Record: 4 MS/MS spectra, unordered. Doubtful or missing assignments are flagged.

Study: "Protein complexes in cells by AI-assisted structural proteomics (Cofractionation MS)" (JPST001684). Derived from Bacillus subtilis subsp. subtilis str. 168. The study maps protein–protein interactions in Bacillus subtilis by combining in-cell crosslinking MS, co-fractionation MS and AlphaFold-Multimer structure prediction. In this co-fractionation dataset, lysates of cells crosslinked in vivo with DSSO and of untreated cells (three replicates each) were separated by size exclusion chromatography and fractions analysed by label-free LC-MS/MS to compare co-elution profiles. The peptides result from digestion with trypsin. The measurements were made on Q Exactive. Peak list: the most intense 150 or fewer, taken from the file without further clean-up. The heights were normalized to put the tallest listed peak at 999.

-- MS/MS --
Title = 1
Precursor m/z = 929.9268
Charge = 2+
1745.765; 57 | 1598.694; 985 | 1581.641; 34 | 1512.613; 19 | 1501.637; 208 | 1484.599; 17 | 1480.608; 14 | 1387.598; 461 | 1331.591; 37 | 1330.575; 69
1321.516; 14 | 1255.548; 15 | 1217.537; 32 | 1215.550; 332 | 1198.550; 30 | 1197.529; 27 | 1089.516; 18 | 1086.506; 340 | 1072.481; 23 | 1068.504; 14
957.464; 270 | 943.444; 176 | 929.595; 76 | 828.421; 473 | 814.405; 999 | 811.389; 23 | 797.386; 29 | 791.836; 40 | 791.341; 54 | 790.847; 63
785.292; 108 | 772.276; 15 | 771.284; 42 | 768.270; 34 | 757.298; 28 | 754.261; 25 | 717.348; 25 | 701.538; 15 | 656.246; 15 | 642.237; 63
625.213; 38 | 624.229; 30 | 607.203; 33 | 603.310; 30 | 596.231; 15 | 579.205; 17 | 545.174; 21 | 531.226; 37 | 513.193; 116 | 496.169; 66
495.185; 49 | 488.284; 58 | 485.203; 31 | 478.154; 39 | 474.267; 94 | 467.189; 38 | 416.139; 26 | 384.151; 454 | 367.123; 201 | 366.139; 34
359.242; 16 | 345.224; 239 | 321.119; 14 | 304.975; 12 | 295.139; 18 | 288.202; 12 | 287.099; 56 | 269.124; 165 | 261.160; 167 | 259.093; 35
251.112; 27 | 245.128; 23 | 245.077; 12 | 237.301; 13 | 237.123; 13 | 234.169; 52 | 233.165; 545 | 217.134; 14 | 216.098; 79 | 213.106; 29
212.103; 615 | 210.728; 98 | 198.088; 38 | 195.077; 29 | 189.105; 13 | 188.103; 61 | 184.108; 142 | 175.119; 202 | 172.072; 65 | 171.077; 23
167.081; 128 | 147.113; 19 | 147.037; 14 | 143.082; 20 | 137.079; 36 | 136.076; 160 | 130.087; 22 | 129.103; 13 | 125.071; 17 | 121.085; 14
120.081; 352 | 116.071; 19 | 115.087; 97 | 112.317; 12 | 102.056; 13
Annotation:
- y1 +R, 175.119
- y2 +L, 288.202
- y3 +G, 345.224
- y4 +E, 474.267
- y5 +E, 603.310
- y6 +N, 717.348
- y7 +P, 814.405
- y8 +E[+14.0157], 957.464
- y9 +E, 1086.506
- y10 +E, 1215.550
- y11 +D, 1330.575
- y12 +G, 1387.598
- y13 +N, 1501.637
- y14 +P, 1598.694
- y15 +F, 1745.765
- b2 +IF, 261.160
- y9-H2O, 1068.504
- y10-H2O, 1197.529
- y14-H2O²⁺, 790.847
- a2, 233.165
- int NG, 172.072
- int PN-CO, 184.108
- int PN, 212.103
- int FP-CO, 217.134
- int DE, 245.077
- int FP, 245.128
- int EE, 259.093
- int PNG, 269.124
- int NGD, 287.099
- int PNGD, 384.151
- int NGDE, 416.139
- int PNGDE, 513.193
- int PNGDEE, 642.237
- imm(E), 102.056
- imm(F), 120.081
- imm(F) 13C, 121.085
- int PN 13C, 213.106
- a2 13C, 234.169
- y14-H2O²⁺ 13C, 791.341
- y14-H2O²⁺ 13C2, 791.836
Sequence: IFPNGDEEE[+14.0157]PNEEGLR [toss-up, 50%] / IFPNGDEE[+14.0157]EPNEEGLR [long shot, 35%]
Species: Bacillus subtilis

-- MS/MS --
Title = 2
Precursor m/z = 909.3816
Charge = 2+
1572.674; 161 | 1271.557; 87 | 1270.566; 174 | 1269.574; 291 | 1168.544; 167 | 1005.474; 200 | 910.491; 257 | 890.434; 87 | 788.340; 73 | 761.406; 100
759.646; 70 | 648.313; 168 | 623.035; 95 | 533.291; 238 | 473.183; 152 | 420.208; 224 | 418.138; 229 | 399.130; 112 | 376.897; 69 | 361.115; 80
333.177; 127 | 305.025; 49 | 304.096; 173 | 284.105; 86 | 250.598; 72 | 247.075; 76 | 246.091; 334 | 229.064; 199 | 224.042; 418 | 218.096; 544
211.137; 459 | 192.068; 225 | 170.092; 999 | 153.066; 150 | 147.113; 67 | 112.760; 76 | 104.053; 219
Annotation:
- y1 +K, 147.113
- y3 +GE, 333.177
- y4 +S, 420.208
- y5 +L, 533.291
- y6 +D, 648.313
- y7 +L, 761.406
- y8 +E, 890.434
- y9 +D, 1005.474
- y10 +Y, 1168.544
- y11 +T, 1269.574
- y14 +DGM, 1572.674
- b2 +NM, 246.091
- b3 +D, 361.115
- b4 +G, 418.138
- b2-NH3, 229.064
- a2, 218.096
- int MD, 247.075
- int MDG, 304.096
- imm(M), 104.053
Sequence: NMDGMTYDELDLSGEK [near certain, 99%]
Cleavages seen: 13 of 15
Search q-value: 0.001
Species: Bacillus subtilis

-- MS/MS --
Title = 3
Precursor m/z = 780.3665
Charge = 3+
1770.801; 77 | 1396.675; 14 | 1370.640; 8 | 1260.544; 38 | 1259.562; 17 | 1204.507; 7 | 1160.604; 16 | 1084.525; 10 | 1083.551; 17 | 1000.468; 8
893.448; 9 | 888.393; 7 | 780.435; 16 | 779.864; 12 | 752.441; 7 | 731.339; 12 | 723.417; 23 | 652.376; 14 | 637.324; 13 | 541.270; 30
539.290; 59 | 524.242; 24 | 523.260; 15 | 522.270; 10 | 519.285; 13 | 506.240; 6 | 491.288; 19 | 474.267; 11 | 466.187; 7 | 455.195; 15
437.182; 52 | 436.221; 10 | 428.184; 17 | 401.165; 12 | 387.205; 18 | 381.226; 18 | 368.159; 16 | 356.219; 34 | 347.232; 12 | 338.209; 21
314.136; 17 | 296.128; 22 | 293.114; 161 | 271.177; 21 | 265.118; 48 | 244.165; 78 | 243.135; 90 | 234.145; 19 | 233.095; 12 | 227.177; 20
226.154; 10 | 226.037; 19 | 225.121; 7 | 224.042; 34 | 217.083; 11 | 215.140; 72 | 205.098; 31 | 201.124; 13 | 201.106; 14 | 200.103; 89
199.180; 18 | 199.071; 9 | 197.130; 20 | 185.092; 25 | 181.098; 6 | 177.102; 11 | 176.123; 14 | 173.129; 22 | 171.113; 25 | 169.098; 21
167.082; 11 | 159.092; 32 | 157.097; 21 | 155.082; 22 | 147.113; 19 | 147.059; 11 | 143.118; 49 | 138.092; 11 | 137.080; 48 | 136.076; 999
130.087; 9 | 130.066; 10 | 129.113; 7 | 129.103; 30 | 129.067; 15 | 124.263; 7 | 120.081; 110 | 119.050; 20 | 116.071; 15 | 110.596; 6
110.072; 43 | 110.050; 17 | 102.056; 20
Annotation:
- y1 +K, 147.113
- y2 +P, 244.165
- y3 +H, 381.226
- y5 +SA, 539.290
- y6 +I, 652.376
- y7 +A, 723.417
- y9 +C[+71.0371]W, 1083.551
- y12 +TGE, 1370.640
- y16, 1770.801
- b2 +FG, 205.098
- b3 +Y, 368.159
- b4 +S, 455.195
- y1-H2O, 129.103
- y1-NH3, 130.087
- y2-H2O, 226.154
- y5-NH3, 522.270
- b4-H2O, 437.182
- a2, 177.102
- int PS-CO, 157.097
- int PS-H2O, 167.082
- int SI-CO, 173.129
- int PS, 185.092
- int SE-H2O, 199.071
- int SI, 201.124
- int SE, 217.083
- int PSE, 314.136
- int PSES, 401.165
- imm(E), 102.056
- imm(H), 110.072
- imm(F), 120.081
- imm(Y), 136.076
- imm(W), 159.092
- imm(Y) 13C, 137.080
Sequence: FGYSIPSESTGEC[+71.0371]WAISAHPK at M+1 [very likely, 90%]
Species: Bacillus subtilis

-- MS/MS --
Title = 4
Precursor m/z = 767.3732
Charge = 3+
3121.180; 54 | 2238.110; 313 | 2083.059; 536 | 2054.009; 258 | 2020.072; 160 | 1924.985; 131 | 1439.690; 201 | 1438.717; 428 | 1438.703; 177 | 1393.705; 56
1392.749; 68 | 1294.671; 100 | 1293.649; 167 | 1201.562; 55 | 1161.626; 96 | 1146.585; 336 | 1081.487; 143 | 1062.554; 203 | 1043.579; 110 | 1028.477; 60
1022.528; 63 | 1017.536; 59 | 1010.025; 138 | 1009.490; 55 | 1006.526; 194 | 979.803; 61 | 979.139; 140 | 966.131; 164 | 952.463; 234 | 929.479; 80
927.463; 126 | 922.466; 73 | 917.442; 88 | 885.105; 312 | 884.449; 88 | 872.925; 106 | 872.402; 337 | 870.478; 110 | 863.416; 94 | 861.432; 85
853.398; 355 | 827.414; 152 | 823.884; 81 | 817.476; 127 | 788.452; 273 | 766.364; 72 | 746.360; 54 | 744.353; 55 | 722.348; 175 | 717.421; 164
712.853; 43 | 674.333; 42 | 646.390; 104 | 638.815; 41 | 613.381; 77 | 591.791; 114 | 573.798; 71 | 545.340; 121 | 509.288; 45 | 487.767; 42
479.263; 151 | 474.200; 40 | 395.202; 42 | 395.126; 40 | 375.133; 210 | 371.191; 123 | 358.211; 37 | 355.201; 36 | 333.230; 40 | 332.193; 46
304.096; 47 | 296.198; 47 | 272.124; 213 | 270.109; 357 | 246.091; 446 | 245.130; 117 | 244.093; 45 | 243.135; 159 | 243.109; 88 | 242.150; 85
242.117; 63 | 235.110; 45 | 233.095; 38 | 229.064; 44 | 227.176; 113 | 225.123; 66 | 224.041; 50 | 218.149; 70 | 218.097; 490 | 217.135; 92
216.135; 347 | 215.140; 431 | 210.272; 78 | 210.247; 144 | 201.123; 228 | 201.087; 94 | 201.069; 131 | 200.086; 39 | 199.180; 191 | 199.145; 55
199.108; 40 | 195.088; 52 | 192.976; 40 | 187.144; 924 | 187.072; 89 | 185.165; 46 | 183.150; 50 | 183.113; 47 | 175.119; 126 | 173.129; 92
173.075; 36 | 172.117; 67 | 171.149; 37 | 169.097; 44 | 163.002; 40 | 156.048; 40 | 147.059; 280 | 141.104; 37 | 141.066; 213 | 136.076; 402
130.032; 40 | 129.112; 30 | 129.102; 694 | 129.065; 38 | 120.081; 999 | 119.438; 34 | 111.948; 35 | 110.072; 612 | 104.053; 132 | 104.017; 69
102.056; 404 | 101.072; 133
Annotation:
- y2 +AK, 218.149
- y3 +N, 332.193
- y4 +F, 479.263
- y6 +NE, 722.348
- y7 +M, 853.398
- y8 +V, 952.463
- y9 +E, 1081.487
- y12 +PFL, 1438.703
- y14²⁺ +SK, 827.414
- y16²⁺ +SL, 927.463
- y17 +A, 1924.985
- y18 +E, 2054.009
- b2 +AC[+71.0371], 246.091
- b3 +E, 375.133
- b12²⁺, 674.333
- y1-H2O, 129.102
- y2-NH3, 201.123
- a2, 218.097
- int PFL, 358.211
- int EVMN, 474.200
- imm(E), 102.056
- imm(M), 104.053
- imm(F), 120.081
Sequence: AC[+71.0371]EASLSKPFLEVMNEFNAK at M+1 [very likely, 90%]
Species: Bacillus subtilis